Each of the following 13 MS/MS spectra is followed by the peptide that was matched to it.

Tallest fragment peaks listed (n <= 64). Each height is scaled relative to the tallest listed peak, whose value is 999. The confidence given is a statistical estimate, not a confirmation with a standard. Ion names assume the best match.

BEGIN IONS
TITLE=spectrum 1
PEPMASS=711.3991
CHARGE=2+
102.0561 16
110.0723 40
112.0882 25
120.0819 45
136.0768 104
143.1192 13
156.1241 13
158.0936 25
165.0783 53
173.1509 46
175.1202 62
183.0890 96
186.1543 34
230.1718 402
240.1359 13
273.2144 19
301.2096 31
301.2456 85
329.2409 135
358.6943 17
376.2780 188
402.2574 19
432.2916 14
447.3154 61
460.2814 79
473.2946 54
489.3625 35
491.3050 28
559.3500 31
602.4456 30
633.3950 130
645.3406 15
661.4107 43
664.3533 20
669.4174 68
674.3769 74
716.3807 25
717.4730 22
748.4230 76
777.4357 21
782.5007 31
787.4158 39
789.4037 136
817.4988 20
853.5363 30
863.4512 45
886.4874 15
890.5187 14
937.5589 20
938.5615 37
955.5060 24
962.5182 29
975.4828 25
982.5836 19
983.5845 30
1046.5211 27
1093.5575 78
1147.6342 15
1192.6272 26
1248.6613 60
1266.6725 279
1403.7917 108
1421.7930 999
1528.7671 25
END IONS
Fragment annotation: tag ion (230.1718), a1 (301.2456), b1 (329.2409), y1 (376.2780), y2 (447.3154), b2 (460.2814), b3 (559.3500), y3 (633.3950), b4 (674.3769), y4 (748.4230), b5 (789.4037), y5 (863.4512), y6 (962.5182), b6 (975.4828), b7 (1046.5211), y7 (1093.5575), prec (1421.7930)
Proposed sequence: [TMT6plex]-VMVDDWAK[TMT6plex] [very strong, 99%]
Calculated monoisotopic mass: 1420.7790 Da; Intensity explained: 59%

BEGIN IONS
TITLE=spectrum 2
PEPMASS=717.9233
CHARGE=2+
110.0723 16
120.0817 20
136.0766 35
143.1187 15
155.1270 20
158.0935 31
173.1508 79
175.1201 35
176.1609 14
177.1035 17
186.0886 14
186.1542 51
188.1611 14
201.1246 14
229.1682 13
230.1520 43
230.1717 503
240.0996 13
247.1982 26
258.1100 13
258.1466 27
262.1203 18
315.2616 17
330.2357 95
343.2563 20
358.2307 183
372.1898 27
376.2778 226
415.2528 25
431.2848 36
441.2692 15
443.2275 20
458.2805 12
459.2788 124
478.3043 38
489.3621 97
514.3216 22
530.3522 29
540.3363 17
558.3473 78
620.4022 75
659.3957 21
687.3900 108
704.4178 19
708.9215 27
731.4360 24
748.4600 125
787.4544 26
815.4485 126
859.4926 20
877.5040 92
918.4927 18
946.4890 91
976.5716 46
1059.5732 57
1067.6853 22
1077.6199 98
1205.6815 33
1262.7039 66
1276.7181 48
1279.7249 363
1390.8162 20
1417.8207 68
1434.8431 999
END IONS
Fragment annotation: tag ion (230.1717), a1 (330.2357), b1 (358.2307), y1 (376.2778), a2 (431.2848), b2-H2O (441.2692), b2 (459.2788), y2 (489.3621), a3 (530.3522), b3-H2O (540.3363), b3 (558.3473), y3 (620.4022), a4 (659.3957), b4 (687.3900), prec-H2O^2 (708.9215), y4-NH3 (731.4360), y4 (748.4600), a5 (787.4544), b5 (815.4485), y5-H2O (859.4926), y5 (877.5040), a6 (918.4927), b6 (946.4890), y6 (976.5716), b7 (1059.5732), y7 (1077.6199), prec (1434.8431)
Proposed sequence: [TMT6plex]-QTVEQMLK[TMT6plex] [very strong, 99%]
Calculated monoisotopic mass: 1433.8318 Da; Intensity explained: 71%

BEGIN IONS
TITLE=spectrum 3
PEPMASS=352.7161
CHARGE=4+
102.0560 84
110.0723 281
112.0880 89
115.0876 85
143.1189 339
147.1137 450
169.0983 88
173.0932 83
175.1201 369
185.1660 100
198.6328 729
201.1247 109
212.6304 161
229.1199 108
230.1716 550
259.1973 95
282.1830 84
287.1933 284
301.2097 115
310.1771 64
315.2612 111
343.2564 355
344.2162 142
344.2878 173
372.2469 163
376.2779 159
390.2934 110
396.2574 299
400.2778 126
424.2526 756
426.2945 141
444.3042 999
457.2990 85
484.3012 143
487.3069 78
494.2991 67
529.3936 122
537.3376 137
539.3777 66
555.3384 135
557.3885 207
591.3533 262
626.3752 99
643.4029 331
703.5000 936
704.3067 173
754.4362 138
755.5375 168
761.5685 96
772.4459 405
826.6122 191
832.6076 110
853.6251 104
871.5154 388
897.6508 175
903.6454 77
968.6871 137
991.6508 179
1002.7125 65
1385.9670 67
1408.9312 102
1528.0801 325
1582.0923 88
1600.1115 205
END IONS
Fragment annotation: imm. E (102.0560), imm. H (110.0723), imm. R-NH3 (112.0880), y1 (175.1201), b2^2 (212.6304), tag ion (230.1716), a1 (259.1973), b1 (287.1933), a2 (396.2574), b2 (424.2526), y3-H2O (426.2945), y3 (444.3042), y4-NH3 (484.3012), b3 (537.3376), y5-NH3 (555.3384), y6-NH3 (626.3752), y6 (643.4029), y7-H2O (754.4362), y7 (772.4459), y8 (871.5154)
Proposed sequence: [TMT6plex]-GHLVEAAGLRR [very strong, 99%]
Calculated monoisotopic mass: 1406.8309 Da; Intensity explained: 43%

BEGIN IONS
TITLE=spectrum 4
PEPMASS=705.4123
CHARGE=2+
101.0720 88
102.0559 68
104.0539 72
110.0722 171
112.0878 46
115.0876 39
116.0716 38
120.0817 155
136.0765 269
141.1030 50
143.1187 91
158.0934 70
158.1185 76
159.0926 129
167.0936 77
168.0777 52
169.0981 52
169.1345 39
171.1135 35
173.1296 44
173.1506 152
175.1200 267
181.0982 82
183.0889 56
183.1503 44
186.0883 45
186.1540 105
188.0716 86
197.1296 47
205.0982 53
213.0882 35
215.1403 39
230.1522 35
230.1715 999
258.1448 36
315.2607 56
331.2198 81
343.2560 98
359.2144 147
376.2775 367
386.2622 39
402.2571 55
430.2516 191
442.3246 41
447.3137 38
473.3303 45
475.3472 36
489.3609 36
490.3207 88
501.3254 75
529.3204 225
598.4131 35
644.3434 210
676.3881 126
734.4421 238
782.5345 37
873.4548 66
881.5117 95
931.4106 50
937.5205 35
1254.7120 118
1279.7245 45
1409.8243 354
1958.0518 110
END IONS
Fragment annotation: imm. E (102.0559), imm. F (120.0817), tag ion (230.1715), a1 (331.2198), b1 (359.2144), y1 (376.2775), a2 (402.2571), b2 (430.2516), y2 (490.3207), a3 (501.3254), b3 (529.3204), b4 (676.3881), y4 (734.4421), y5 (881.5117), prec (1409.8243)
Proposed sequence: [TMT6plex]-EAVFPFNK[TMT6plex] [very strong, 99%]
Calculated monoisotopic mass: 1408.8120 Da; Intensity explained: 47%

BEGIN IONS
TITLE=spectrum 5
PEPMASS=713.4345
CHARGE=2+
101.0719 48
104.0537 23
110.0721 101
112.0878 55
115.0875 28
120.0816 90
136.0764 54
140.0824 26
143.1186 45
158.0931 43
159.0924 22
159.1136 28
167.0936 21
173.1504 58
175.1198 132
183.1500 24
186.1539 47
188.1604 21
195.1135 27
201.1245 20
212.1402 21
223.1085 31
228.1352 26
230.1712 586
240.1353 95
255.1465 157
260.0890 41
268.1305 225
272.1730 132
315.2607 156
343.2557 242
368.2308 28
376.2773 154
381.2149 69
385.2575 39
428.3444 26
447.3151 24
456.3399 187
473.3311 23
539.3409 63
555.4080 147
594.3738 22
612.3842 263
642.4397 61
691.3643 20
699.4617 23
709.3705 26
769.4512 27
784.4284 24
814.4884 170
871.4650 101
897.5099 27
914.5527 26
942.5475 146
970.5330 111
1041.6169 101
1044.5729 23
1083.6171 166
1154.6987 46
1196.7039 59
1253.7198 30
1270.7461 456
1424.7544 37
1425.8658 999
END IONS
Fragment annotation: imm. Q (101.0719), imm. R-NH3 (112.0878), y1-NH3 (158.0931), y1 (175.1198), tag ion (230.1712), y2-NH3 (255.1465), internal SGD (260.0890), y2 (272.1730), a1 (315.2607), b1 (343.2557), y3-NH3 (368.2308), y3 (385.2575), a2 (428.3444), b2 (456.3399), b3 (555.4080), y5 (612.3842), b4 (642.4397), b5 (699.4617), y7 (784.4284), b6 (814.4884), y8 (871.4650), a7 (914.5527), b7 (942.5475), y9 (970.5330), b8 (1041.6169), y10 (1083.6171), b9 (1154.6987), prec (1425.8658)
Proposed sequence: [TMT6plex]-LLVSGDQVLPR [very strong, 99%]
Calculated monoisotopic mass: 1424.8554 Da; Intensity explained: 67%

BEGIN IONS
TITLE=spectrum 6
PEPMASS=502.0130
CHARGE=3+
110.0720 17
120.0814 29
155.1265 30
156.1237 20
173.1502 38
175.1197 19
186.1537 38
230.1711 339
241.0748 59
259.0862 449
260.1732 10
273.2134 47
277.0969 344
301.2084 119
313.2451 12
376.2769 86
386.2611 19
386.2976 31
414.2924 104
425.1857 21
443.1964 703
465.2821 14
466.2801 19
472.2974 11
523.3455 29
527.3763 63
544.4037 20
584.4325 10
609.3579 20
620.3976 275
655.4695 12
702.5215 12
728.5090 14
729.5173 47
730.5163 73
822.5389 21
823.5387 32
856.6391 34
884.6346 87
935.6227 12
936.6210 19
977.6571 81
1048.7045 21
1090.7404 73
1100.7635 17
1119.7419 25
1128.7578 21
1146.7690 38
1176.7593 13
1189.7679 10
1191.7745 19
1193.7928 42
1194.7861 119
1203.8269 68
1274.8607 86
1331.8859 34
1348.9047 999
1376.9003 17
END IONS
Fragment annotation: tag ion (230.1711), a1 (273.2134), b1 (301.2084), y1 (376.2769), a2 (386.2976), b2 (414.2924), b3 (527.3763), internal LLK[TMT6plex] (584.4325), y3 (620.3976), a4 (856.6391), b4 (884.6346), y4 (977.6571), y5 (1090.7404), a6 (1100.7635), b6 (1128.7578), y6 (1203.8269)
Proposed sequence: [TMT6plex]-ALLK[TMT6plex]MLK[TMT6plex] [very strong, 98%]
Calculated monoisotopic mass: 1503.0191 Da; Intensity explained: 29%

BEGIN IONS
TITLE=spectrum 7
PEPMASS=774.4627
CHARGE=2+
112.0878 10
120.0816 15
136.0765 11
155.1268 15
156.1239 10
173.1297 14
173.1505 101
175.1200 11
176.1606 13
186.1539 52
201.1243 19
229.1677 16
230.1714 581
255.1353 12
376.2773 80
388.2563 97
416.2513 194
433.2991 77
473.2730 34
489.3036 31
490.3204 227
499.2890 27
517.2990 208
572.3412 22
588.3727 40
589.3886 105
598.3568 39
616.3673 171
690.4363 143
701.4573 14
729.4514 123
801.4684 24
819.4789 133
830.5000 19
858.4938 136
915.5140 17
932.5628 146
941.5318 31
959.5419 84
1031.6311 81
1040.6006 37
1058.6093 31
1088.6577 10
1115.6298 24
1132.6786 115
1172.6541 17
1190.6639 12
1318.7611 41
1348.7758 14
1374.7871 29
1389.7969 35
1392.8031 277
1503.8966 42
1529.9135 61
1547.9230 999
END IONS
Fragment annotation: internal TV-CO (173.1297), internal TV (201.1243), tag ion (230.1714), y1 (376.2773), a1 (388.2563), b1 (416.2513), y2 (433.2991), a2 (489.3036), y3 (490.3204), b2-H2O (499.2890), b2 (517.2990), a3 (588.3727), y4 (589.3886), b3-H2O (598.3568), b3 (616.3673), y5 (690.4363), a4 (701.4573), b4 (729.4514), y6-H2O (801.4684), y6 (819.4789), a5 (830.5000), b5 (858.4938), y7 (932.5628), b6-H2O (941.5318), b6 (959.5419), y8 (1031.6311), b7-H2O (1040.6006), b7 (1058.6093), b8 (1115.6298), y9 (1132.6786), b9 (1172.6541), prec (1547.9230)
Proposed sequence: [TMT6plex]-WTVLETVGGK[TMT6plex] [very strong, 99%]
Calculated monoisotopic mass: 1546.9125 Da; Intensity explained: 83%

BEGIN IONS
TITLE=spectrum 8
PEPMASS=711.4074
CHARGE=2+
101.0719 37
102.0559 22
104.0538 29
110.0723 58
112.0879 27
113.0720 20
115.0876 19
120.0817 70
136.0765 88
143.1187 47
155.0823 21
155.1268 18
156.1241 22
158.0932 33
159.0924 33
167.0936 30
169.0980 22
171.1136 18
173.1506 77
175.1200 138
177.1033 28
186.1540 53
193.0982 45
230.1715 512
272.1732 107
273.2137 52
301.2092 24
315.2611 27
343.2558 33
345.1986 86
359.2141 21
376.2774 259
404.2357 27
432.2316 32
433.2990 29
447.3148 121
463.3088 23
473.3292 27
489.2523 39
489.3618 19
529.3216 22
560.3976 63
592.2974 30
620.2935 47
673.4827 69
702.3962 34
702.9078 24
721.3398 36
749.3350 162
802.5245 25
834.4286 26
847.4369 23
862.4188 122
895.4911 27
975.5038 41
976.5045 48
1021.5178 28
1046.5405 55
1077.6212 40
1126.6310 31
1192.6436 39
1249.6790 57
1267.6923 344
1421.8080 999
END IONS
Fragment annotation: imm. E (102.0559), imm. M (104.0538), tag ion (230.1715), b1 (345.1986), y1 (376.2774), a2 (404.2357), b2 (432.2316), y2 (447.3148), b3 (489.2523), y3 (560.3976), a4 (592.2974), b4 (620.2935), y4 (673.4827), a5 (721.3398), b5 (749.3350), y5 (802.5245), a6 (834.4286), b6 (862.4188), b7 (975.5038), b7 M+1 (976.5045), b8 (1046.5405), y8 (1077.6212), prec (1421.8080)
Proposed sequence: [TMT6plex]-DSGMELLAK[TMT6plex] [very strong, 99%]
Calculated monoisotopic mass: 1420.8001 Da; Intensity explained: 60%

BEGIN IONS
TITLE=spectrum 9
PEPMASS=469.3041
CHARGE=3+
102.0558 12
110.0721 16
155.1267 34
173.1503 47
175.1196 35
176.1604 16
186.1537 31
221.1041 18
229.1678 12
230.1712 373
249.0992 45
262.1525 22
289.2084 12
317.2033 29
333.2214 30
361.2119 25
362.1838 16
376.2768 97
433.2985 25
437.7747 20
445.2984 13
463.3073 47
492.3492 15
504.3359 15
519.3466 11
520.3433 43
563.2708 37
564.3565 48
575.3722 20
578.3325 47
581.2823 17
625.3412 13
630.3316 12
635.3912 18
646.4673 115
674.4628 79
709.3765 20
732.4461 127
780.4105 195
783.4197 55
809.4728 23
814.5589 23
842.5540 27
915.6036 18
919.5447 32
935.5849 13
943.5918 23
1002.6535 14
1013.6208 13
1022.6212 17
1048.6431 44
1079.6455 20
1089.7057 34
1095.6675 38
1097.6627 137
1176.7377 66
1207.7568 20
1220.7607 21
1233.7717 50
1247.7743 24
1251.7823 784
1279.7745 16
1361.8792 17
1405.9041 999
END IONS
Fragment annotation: tag ion (230.1712), a1 (289.2084), b1 (317.2033), y1 (376.2768), y2-H2O (445.2984), y2 (463.3073), y3 (564.3565), y4 (635.3912), a2 (646.4673), b2 (674.4628), y5 (732.4461), a4 (814.5589), b4 (842.5540), a5 (915.6036), b5 (943.5918), y6 (1089.7057), prec (1405.9041)
Proposed sequence: [TMT6plex]-SK[TMT6plex]PATSK[TMT6plex] [very strong, 99%]
Calculated monoisotopic mass: 1404.8909 Da; Intensity explained: 48%

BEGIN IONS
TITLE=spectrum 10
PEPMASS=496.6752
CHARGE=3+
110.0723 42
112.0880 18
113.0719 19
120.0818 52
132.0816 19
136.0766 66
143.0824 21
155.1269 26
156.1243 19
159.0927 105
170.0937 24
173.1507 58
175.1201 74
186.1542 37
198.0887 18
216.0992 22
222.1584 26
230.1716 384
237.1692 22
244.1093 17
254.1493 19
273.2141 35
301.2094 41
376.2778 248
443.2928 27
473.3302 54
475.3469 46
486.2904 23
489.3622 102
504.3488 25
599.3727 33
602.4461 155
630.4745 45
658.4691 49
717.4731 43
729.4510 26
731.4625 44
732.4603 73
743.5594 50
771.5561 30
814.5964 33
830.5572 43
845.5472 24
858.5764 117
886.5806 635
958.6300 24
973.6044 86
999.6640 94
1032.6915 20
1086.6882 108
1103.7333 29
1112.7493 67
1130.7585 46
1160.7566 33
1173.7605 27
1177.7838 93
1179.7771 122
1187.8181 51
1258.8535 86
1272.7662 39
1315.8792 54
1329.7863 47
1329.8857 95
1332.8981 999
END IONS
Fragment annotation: tag ion (230.1716), a1 (273.2141), b1 (301.2094), y1 (376.2778), y2 (489.3622), y3 (602.4461), a2 (630.4745), b2 (658.4691), y4 (717.4731), a3 (743.5594), b3 (771.5561), y5 (830.5572), b4 (886.5806), b5 (999.6640), b6 (1112.7493), y6 (1187.8181)
Proposed sequence: [TMT6plex]-AK[TMT6plex]LDILK[TMT6plex] [very strong, 99%]
Calculated monoisotopic mass: 1487.0055 Da; Intensity explained: 40%

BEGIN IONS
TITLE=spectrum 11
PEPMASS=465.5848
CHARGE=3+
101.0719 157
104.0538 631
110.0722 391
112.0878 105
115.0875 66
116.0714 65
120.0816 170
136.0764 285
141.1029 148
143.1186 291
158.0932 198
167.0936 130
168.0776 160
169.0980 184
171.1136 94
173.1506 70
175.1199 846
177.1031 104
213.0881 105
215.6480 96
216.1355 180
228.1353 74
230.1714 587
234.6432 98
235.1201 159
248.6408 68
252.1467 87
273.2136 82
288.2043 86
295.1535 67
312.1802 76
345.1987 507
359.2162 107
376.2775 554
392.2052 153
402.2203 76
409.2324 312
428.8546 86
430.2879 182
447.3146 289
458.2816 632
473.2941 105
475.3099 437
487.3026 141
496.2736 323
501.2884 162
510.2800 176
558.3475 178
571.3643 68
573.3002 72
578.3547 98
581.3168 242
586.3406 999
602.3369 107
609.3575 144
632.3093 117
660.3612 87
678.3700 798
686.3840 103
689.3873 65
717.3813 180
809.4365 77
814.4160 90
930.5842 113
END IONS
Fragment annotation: imm. Q (101.0719), imm. M (104.0538), imm. H (110.0722), imm. R-NH3 (112.0878), internal PA-CO (141.1029), y1-NH3 (158.0932), internal PA (169.0980), y1 (175.1199), tag ion (230.1714), internal PH (235.1201), y2-NH3 (295.1535), y2 (312.1802), b1 (345.1987), y3-NH3 (392.2052), y3 (409.2324), a2 (430.2879), b2 (458.2816), y4 (510.2800), a3 (558.3475), y5 (581.3168), b3 (586.3406), y6-H2O (660.3612), y6 (678.3700), a4 (689.3873), b4 (717.3813)
Proposed sequence: [TMT6plex]-DIQMPATPHR [very strong, 99%]
Calculated monoisotopic mass: 1393.7339 Da; Intensity explained: 59%

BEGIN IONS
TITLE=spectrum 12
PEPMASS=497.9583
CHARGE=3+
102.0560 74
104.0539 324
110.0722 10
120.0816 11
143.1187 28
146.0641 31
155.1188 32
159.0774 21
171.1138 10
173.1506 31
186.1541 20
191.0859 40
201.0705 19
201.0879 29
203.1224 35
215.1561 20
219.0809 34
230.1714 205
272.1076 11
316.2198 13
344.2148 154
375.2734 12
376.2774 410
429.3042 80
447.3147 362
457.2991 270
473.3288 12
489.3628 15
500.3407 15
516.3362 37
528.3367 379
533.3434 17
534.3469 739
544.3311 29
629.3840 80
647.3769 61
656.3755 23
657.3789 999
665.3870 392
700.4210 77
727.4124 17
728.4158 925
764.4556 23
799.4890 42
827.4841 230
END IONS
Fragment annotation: imm. E (102.0560), imm. M (104.0539), internal AV-CO (143.1187), internal SA (159.0774), internal AV (171.1138), internal MS-CO (191.0859), internal MS-H2O (201.0705), internal AE (201.0879), internal MS (219.0809), tag ion (230.1714), a1 (316.2198), b1 (344.2148), y1 (376.2774), a2 (429.3042), y2 (447.3147), b2 (457.2991), a3 (500.3407), y3-H2O (516.3362), b3 (528.3367), y3 (534.3469), a4 (629.3840), y4-H2O (647.3769), b4 (657.3789), y4 (665.3870), a5 (700.4210), b5 (728.4158), y5 (764.4556), a6 (799.4890), b6 (827.4841)
Proposed sequence: [TMT6plex]-NIAEAVMSAK[TMT6plex] [very strong, 99%]
Calculated monoisotopic mass: 1490.8532 Da; Intensity explained: 95%

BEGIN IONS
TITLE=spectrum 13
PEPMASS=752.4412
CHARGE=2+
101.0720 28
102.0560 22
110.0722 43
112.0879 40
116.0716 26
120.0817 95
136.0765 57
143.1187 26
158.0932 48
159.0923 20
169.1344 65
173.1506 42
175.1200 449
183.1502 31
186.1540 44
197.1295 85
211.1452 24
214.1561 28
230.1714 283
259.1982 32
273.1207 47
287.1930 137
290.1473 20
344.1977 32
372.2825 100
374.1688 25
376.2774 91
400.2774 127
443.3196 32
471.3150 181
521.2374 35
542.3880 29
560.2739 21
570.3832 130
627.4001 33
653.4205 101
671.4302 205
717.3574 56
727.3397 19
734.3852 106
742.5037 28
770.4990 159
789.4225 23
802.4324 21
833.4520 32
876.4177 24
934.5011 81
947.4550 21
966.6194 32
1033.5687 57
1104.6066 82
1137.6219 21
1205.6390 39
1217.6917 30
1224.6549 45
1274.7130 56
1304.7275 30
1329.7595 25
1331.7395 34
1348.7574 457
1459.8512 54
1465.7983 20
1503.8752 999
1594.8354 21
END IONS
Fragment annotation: imm. R-NH3 (112.0879), imm. F (120.0817), y1-NH3 (158.0932), internal VP-CO (169.1344), y1 (175.1200), internal VP (197.1295), tag ion (230.1714), a1 (259.1982), y2-NH3 (273.1207), b1 (287.1930), y2 (290.1473), internal PVF (344.1977), a2 (372.2825), y3-NH3 (374.1688), b2 (400.2774), a3 (443.3196), b3 (471.3150), y4-NH3 (521.2374), a4 (542.3880), internal PVFTD (560.2739), b4 (570.3832), b5-H2O (653.4205), b5 (671.4302), y6-NH3 (717.3574), y6 (734.3852), a6 (742.5037), b6 (770.4990), y7 (833.4520), y8 (934.5011), b8 (966.6194), y9 (1033.5687), y10 (1104.6066), y11 (1217.6917), b11 (1329.7595), prec (1503.8752)
Proposed sequence: [TMT6plex]-GLAVTVPVFTDR [very strong, 99%]
Calculated monoisotopic mass: 1502.8660 Da; Intensity explained: 74%

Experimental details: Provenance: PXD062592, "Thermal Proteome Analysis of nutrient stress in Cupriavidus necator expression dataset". Species of origin: Cupriavidus necator H16. Digestion was done with trypsin. MS/MS acquired on Q Exactive. Where isotope peaks gave a fragment's charge, it was converted to its singly charged m/z.